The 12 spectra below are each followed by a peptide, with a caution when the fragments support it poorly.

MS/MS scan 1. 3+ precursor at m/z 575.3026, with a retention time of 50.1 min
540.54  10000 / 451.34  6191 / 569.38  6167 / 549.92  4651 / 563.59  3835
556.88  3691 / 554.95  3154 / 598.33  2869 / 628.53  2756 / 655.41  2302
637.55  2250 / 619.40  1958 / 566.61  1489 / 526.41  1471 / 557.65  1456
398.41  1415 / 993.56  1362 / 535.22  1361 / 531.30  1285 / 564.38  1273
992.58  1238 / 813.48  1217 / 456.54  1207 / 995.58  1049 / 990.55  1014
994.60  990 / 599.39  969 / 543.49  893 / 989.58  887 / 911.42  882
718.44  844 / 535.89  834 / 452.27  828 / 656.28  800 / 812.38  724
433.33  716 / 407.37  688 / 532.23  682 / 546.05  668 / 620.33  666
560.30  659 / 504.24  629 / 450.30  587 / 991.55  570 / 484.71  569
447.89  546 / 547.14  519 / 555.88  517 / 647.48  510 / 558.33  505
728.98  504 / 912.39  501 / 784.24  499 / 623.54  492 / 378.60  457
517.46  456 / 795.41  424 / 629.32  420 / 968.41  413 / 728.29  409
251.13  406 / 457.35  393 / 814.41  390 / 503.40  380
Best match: LHDSSGSQVGTGFK[TMTpro]
Confidence: 0.99
Mods: a TMTpro tag on K14
Precursor mass error: -0.1 ppm
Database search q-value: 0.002
Residues the ladder does not order: L1-H2, D3-Q8
Fragment ions: b2+ at 251.13; y1-H2O+ at 433.33; y1+ at 451.34; y1+ isotope at 452.27; b10++ at 484.71; b11-H2O++ at 526.41; b11++ at 535.22; b12-H2O++ at 554.95; b12++ at 563.59; p-H2O+++ at 569.38; y2+ at 598.33; y2+ isotope at 599.39; b13-H2O++ at 628.53; b13++ at 637.55; y3+ at 655.41; y3+ isotope at 656.28; b8+ at 812.38; y5+ at 813.48; y5+ isotope at 814.41; b9+ at 911.42; b9+ isotope at 912.39; b10+ at 968.41

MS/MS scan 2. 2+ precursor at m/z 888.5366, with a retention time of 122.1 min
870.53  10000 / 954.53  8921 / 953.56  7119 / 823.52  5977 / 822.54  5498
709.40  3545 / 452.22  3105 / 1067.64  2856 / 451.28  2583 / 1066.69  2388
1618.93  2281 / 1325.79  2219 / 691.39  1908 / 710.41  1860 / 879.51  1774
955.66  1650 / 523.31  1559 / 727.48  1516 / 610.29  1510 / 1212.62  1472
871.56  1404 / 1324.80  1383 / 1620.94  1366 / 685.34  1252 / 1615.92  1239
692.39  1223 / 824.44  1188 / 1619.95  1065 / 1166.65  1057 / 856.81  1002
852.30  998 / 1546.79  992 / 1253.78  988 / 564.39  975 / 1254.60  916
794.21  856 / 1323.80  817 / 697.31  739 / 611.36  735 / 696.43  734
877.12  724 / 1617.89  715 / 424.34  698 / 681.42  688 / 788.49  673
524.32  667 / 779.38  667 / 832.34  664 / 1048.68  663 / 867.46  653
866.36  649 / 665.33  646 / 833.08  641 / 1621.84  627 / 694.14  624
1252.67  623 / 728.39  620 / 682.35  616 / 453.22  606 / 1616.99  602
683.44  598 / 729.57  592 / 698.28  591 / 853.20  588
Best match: [TMTpro]-FASVLPEYLK[TMTpro] as its M+1 isotope
Confidence: 0.99
Mods: a TMTpro tag on the N-terminus and a TMTpro tag on K10
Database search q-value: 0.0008
Residues the ladder does not order: P6-E7
Fragment ions: a1+ at 424.34; y1+ at 451.28; b1+ at 452.22; b1+ isotope at 453.22; b2+ at 523.31; b2+ isotope at 524.32; y2+ at 564.39; b3+ at 610.29; b3+ isotope at 611.36; a4+ at 681.42; b4-H2O+ at 691.39; b4+ at 709.40; y3+ at 727.48; y3+ isotope at 728.39; b5+ at 822.54; y5+ at 953.56; y6+ at 1066.69; y8+ at 1252.67; y9+ at 1323.80; b9+ at 1324.80

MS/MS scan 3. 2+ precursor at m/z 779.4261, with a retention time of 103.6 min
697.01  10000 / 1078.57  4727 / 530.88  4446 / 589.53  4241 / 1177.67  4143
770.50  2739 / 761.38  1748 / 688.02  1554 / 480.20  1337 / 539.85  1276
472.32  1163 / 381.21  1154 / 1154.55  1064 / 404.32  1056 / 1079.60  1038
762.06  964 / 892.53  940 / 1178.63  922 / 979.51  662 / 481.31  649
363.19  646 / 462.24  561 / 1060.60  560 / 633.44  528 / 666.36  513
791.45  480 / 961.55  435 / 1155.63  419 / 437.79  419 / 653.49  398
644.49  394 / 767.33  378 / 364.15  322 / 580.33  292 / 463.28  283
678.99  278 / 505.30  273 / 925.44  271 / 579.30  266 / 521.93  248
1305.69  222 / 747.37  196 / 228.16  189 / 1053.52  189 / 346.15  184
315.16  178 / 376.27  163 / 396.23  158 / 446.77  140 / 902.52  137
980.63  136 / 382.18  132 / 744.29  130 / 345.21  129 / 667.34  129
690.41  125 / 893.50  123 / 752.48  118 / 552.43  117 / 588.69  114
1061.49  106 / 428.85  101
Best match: [TMTpro]-VTQGTTSVVQSF
Confidence: 0.99
Mods: a TMTpro tag on the N-terminus
Precursor mass error: +0.4 ppm
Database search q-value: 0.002
Specificity: one end was not made by the enzyme
Residues the ladder does not order: S11-F12
Fragment ions: y3-H2O+ at 363.19; a1+ at 376.27; y3+ at 381.21; y3+ isotope at 382.18; b1+ at 404.32; y4-H2O+ at 462.24; y4+ at 480.20; b2+ at 505.30; y5+ at 579.30; b3+ at 633.44; y6+ at 666.36; y6+ isotope at 667.34; b4+ at 690.41; y7+ at 767.33; p-H2O++ at 770.50; b5+ at 791.45; b6+ at 892.53; b6+ isotope at 893.50; y9+ at 925.44; b7-H2O+ at 961.55; b7+ at 979.51; b7+ isotope at 980.63; b8-H2O+ at 1060.60; b8+ at 1078.57; b8+ isotope at 1079.60; y11+ at 1154.55; y11+ isotope at 1155.63; b9+ at 1177.67; b9+ isotope at 1178.63; b10+ at 1305.69

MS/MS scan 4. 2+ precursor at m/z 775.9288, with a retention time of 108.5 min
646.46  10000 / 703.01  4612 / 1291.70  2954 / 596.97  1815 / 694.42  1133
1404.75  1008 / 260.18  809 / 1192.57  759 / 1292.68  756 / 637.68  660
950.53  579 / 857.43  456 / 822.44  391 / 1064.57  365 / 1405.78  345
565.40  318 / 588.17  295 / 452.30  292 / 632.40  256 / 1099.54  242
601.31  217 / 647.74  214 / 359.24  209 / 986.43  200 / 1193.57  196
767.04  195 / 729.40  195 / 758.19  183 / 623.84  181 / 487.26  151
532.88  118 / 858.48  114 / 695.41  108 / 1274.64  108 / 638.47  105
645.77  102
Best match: [TMTpro]-FLEQQNQVLQ
Confidence: 0.99
Mods: a TMTpro tag on the N-terminus
Precursor mass error: +0.4 ppm
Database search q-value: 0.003
Specificity: one end was not made by the enzyme
Residues the ladder does not order: none
Fragment ions: y2+ at 260.18; y3+ at 359.24; b1+ at 452.30; y4+ at 487.26; b2+ at 565.40; y5+ at 601.31; b3+ at 694.42; b3+ isotope at 695.41; b4+ at 822.44; y7+ at 857.43; y7+ isotope at 858.48; b5+ at 950.53; b6+ at 1064.57; y9+ at 1099.54; b7+ at 1192.57; b7+ isotope at 1193.57; b8-NH3+ at 1274.64; b8+ at 1291.70; b8+ isotope at 1292.68; b9+ at 1404.75; b9+ isotope at 1405.78

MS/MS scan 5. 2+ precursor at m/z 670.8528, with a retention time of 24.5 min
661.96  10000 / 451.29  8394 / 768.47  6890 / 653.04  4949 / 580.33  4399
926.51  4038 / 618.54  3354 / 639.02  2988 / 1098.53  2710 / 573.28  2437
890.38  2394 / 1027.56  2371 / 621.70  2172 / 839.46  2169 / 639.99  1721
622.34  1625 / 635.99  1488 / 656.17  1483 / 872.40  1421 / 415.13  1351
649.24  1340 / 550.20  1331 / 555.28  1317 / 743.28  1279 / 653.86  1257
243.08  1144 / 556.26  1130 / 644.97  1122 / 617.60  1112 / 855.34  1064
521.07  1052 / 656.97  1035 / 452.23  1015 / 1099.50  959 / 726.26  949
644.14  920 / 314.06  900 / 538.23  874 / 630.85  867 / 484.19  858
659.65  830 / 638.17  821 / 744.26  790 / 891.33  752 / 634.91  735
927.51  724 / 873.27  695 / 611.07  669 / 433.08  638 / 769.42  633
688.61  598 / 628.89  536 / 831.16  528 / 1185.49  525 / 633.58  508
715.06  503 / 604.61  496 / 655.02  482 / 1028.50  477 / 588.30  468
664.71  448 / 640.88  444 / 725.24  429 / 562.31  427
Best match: NQATSATSEK[TMTpro]
Confidence: 0.99
Mods: a TMTpro tag on K10
Precursor mass error: +0.5 ppm
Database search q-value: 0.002
Residues the ladder does not order: N1-Q2, T7-S8
Fragment ions: b2+ at 243.08; b3+ at 314.06; b4+ at 415.13; y1+ at 451.29; y1+ isotope at 452.23; b5-H2O+ at 484.19; b6-H2O+ at 555.28; y2-H2O+ at 562.31; b6+ at 573.28; y2+ at 580.33; p-H2O++ at 661.96; b8-H2O+ at 743.28; y4+ at 768.47; y4+ isotope at 769.42; y5+ at 839.46; b9-H2O+ at 872.40; b9+ at 890.38; b9+ isotope at 891.33; y6+ at 926.51; y6+ isotope at 927.51; y7+ at 1027.56; y7+ isotope at 1028.50; y8+ at 1098.53; y8+ isotope at 1099.50

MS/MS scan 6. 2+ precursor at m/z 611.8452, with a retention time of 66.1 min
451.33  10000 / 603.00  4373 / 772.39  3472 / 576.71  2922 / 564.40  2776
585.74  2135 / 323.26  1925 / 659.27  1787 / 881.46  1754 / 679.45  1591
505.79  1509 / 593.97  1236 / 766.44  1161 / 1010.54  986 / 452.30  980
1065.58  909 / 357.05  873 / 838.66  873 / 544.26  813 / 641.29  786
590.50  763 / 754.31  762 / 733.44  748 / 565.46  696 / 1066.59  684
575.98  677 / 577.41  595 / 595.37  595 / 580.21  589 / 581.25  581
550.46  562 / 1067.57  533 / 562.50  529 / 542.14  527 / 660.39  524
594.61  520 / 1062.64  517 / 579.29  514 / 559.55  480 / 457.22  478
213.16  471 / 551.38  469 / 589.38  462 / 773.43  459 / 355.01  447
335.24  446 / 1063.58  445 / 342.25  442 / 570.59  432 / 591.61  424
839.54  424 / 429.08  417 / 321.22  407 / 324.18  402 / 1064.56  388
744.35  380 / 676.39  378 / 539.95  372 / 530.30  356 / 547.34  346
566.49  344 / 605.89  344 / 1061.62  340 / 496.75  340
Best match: VLEDSDLK[TMTpro]
Confidence: 0.99
Mods: a TMTpro tag on K8
Precursor mass error: -1.5 ppm
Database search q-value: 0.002
Residues the ladder does not order: V1-L2
Fragment ions: b2+ at 213.16; b3+ at 342.25; y1+ at 451.33; y1+ isotope at 452.30; b4+ at 457.22; y6++ at 505.79; b5+ at 544.26; y2-NH3+ at 547.34; y2+ at 564.40; y2+ isotope at 565.46; p-H2O++ at 603.00; b6-H2O+ at 641.29; b6+ at 659.27; b6+ isotope at 660.39; y3+ at 679.45; a7+ at 744.35; b7-H2O+ at 754.31; y4+ at 766.44; b7+ at 772.39; b7+ isotope at 773.43; y5+ at 881.46; y6+ at 1010.54

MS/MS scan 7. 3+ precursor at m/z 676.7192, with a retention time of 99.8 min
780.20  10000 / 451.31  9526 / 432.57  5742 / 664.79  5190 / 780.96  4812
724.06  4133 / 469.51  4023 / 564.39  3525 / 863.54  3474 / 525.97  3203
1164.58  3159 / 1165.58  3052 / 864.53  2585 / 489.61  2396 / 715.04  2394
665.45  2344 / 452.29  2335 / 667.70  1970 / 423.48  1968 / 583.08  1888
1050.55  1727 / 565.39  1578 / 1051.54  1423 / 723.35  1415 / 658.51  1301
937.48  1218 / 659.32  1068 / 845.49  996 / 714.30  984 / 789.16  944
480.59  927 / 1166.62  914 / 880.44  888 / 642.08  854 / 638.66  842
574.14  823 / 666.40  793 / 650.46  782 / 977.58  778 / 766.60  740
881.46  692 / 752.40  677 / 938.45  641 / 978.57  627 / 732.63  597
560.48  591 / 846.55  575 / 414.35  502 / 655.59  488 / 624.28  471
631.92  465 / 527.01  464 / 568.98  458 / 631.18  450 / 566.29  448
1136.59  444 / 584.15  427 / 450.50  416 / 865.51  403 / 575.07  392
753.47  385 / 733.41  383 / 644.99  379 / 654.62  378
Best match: [TMTpro]-GFDQQGLNPTTLK[TMTpro] as its M+1 isotope
Confidence: 0.99
Mods: a TMTpro tag on the N-terminus and a TMTpro tag on K13
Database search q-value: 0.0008
Residues the ladder does not order: G1-D3
Fragment ions: y5++ at 432.57; y1+ at 451.31; y1+ isotope at 452.29; b6++ at 469.51; y6++ at 489.61; b7++ at 525.97; y2+ at 564.39; y2+ isotope at 565.39; b8++ at 583.08; b3+ at 624.28; y9++ at 638.66; y3+ at 665.45; y3+ isotope at 666.40; b11-H2O++ at 723.35; b4+ at 752.40; b4+ isotope at 753.47; y4+ at 766.60; b12-H2O++ at 780.20; b12++ at 789.16; y5-H2O+ at 845.49; y5+ at 863.54; b5+ at 880.44; b6+ at 937.48; b6+ isotope at 938.45; y6+ at 977.58; b7+ at 1050.55; b7+ isotope at 1051.54; b8+ at 1164.58

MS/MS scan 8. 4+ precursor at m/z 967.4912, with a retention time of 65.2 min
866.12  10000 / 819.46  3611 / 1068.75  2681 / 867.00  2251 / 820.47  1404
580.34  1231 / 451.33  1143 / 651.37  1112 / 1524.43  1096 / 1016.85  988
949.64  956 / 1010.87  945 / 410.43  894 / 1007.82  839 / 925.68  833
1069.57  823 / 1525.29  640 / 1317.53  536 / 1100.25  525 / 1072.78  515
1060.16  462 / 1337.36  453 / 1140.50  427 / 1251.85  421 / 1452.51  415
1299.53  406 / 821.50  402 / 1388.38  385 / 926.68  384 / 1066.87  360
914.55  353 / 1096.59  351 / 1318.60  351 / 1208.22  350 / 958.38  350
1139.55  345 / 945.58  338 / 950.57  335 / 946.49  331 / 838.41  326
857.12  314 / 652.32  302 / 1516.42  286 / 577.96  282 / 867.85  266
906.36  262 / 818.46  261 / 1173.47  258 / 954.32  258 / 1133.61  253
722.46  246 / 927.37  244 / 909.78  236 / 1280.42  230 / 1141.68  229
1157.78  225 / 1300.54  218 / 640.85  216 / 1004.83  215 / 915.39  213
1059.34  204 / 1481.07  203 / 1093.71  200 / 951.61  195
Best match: [TMTpro]-ESSTESSQSAK[TMTpro]PVSGQDTSGNTEGSPAAEK[TMTpro] as its M+1 isotope
Confidence: 0.98
Mods: a TMTpro tag on the N-terminus, a TMTpro tag on K11 and a TMTpro tag on K30
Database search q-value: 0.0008
Residues the ladder does not order: E1-E5, S6-Q8, S9-K11, V13-S14, G15-Q16, G20-N21, T22-S25
Fragment ions: y5++ at 410.43; y1+ at 451.33; y2+ at 580.34; y3+ at 651.37; y3+ isotope at 652.32; y4+ at 722.46; y5+ at 819.46; y5+ isotope at 820.47; b5+ at 838.41; b11++ at 866.12; b12++ at 914.55; y7-H2O+ at 945.58; b14++ at 1007.82; y19++ at 1068.75; b16++ at 1100.25; b8+ at 1140.50; b8+ isotope at 1141.68; b17++ at 1157.78; b18++ at 1208.22; b19++ at 1251.85; b21++ at 1337.36; b25++ at 1524.43

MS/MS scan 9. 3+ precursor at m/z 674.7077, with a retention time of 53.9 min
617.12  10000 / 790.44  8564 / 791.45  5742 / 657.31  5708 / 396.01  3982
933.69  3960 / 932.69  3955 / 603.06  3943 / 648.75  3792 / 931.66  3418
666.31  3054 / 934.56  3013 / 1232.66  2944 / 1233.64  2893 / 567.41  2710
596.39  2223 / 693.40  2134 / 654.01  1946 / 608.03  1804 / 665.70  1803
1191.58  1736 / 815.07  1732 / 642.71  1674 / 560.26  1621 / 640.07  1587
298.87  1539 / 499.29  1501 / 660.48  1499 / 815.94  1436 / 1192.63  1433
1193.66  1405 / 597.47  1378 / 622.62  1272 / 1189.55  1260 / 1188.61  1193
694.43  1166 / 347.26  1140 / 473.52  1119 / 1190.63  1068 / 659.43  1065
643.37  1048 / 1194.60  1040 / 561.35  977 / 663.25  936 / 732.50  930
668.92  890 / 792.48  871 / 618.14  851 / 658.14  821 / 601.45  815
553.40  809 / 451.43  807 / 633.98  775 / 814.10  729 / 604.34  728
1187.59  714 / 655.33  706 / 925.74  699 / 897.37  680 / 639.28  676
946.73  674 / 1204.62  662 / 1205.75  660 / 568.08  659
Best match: [TMTpro]-NRPSGETSVPPPPAVGR
Confidence: 0.55
Fragment ions: y6++ at 298.87; y7++ at 347.26; y8++ at 396.01; b6++ at 473.52; y5+ at 499.29; b8++ at 567.41; y6+ at 596.39; b9-H2O++ at 608.03; b9++ at 617.12; b3-NH3+ at 655.33; b10++ at 665.70; p-H2O+++ at 668.92; y7+ at 693.40; y7+ isotope at 694.43; y8+ at 790.44; b9+ at 1232.66

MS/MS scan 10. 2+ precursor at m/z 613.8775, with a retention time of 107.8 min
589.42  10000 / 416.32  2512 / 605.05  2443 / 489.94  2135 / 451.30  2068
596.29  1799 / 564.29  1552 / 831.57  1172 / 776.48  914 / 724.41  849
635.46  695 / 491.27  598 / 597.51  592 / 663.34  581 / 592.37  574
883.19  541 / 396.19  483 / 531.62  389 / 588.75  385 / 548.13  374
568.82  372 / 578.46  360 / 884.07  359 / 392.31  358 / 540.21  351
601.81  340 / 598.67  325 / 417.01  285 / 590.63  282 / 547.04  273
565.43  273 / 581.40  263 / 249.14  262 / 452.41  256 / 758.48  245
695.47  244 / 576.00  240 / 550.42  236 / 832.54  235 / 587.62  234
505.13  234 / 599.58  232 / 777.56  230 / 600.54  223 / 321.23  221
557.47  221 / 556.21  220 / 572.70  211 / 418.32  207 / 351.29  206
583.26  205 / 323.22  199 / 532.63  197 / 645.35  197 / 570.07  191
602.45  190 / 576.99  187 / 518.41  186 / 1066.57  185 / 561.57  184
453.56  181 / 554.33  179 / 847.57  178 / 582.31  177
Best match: TFFPVALK[TMTpro]
Confidence: 0.98
Mods: a TMTpro tag on K8
Precursor mass error: +0.7 ppm
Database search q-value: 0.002
Residues the ladder does not order: T1-F2, P4-V5
Fragment ions: b2+ at 249.14; b3+ at 396.19; y5++ at 416.32; y1+ at 451.30; y1+ isotope at 452.41; y6++ at 489.94; y2+ or a5+ at 564.29; b5+ at 592.37; p-H2O++ at 605.05; y3+ at 635.46; b6-H2O+ at 645.35; b6+ at 663.34; b7-H2O+ at 758.48; b7+ at 776.48; b7+ isotope at 777.56; y5+ at 831.57; y5+ isotope at 832.54

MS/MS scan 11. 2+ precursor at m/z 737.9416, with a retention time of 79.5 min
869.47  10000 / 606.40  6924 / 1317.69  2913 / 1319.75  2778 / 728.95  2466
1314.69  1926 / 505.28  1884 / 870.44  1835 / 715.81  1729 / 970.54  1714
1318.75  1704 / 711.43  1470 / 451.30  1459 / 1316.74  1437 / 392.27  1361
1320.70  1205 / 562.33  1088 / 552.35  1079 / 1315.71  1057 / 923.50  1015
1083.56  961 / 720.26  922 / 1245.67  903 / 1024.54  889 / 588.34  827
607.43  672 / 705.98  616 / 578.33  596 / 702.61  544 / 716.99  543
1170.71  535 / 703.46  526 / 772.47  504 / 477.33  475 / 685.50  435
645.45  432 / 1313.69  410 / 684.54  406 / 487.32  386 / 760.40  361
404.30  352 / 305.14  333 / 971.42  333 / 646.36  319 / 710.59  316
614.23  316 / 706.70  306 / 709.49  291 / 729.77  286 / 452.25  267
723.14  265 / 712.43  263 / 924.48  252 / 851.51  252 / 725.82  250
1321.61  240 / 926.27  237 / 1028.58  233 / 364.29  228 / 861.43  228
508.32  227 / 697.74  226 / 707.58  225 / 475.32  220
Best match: [TMTpro]-SLTPGYTK[TMTpro]
Confidence: 0.99
Mods: a TMTpro tag on the N-terminus and a TMTpro tag on K8
Precursor mass error: -0.1 ppm
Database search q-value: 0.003
Specificity: one end was not made by the enzyme
Residues the ladder does not order: none
Fragment ions: a1+ at 364.29; b1+ at 392.27; y1+ at 451.30; y1+ isotope at 452.25; a2+ at 477.33; b2-H2O+ at 487.32; b2+ at 505.28; y2+ at 552.35; a3+ at 578.33; b3-H2O+ at 588.34; b3+ at 606.40; b3+ isotope at 607.43; b4-H2O+ at 685.50; b4+ at 703.46; p-H2O++ at 728.95; b5+ at 760.40; y4+ at 772.47; y5-H2O+ at 851.51; y5+ at 869.47; y5+ isotope at 870.44; b6+ at 923.50; b6+ isotope at 924.48; y6+ at 970.54; y6+ isotope at 971.42; b7+ at 1024.54; y7+ at 1083.56

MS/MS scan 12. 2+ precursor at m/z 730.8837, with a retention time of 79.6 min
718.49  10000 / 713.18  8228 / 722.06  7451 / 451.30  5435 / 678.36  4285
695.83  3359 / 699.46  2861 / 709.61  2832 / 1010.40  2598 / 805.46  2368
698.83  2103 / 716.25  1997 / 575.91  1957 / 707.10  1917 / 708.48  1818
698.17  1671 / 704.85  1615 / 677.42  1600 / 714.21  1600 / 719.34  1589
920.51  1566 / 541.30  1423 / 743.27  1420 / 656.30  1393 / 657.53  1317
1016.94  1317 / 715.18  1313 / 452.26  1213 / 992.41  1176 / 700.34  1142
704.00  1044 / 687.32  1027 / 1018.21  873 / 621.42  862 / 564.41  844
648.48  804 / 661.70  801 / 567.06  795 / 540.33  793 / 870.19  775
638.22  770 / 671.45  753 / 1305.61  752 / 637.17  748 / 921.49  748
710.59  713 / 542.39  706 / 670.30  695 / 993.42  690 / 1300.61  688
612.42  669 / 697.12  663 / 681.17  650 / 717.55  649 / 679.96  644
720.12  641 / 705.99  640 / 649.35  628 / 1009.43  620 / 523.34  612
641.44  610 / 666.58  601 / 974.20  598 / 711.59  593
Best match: FYTEDSPGLK[TMTpro]
Confidence: 0.99
Mods: a TMTpro tag on K10
Precursor mass error: +0.6 ppm
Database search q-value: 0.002
Residues the ladder does not order: F1-Y2, T3-E4
Fragment ions: y1+ at 451.30; y1+ isotope at 452.26; b4-H2O+ at 523.34; b4+ at 541.30; y2+ at 564.41; y8++ at 575.91; y3+ at 621.42; b5-H2O+ at 638.22; y9-H2O++ at 648.48; b5+ at 656.30; y4+ at 718.49; y4+ isotope at 719.34; p-H2O++ at 722.06; b6+ at 743.27; y5+ at 805.46; y6+ at 920.51; y6+ isotope at 921.49; b9-H2O+ at 992.41; b9+ at 1010.40

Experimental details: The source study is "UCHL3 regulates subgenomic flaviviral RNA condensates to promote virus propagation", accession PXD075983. Derived from Homo sapiens. Biotin-labelled proteins captured on streptavidin magnetic beads, eluted by boiling, digested, TMT labelled, peptides fractionated; LC-MS/MS on Q Exactive Orbitrap. Experimental condition: strain: HEK293; material: streptavidin pulldown of cell lysate; extract: biotinylated proteins (BASU proximity labelling, streptavidin enrichment); mixed conditions: ZIKV sfRNA-BoxB or control RNA motif, Zika virus or mock infection. The proteins underwent trypsin digestion. The fragmentation method was CID, and the measurements were made on Q Exactive HF. Fragment m/z values are accurate only to about 0.5.